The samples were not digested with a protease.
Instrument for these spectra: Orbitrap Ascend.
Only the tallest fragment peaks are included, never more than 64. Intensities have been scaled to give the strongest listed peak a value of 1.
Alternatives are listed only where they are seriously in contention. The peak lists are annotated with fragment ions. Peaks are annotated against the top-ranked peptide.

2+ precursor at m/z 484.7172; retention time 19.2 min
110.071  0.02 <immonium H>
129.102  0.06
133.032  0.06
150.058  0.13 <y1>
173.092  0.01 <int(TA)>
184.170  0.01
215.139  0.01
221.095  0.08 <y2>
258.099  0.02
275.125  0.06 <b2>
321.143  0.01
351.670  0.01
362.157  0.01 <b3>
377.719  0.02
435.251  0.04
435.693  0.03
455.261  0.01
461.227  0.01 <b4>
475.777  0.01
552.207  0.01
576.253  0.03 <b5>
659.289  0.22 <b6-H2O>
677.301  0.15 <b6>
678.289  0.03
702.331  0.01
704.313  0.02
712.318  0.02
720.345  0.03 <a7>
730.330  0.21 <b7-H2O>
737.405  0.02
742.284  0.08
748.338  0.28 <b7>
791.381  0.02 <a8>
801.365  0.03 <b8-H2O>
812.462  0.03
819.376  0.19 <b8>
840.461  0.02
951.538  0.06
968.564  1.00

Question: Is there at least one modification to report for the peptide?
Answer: No.

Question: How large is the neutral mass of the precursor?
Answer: 967.420 Da, calculated as (m/z − 1.00728) × 2.

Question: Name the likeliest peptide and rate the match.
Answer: HHSVDTAAM (high)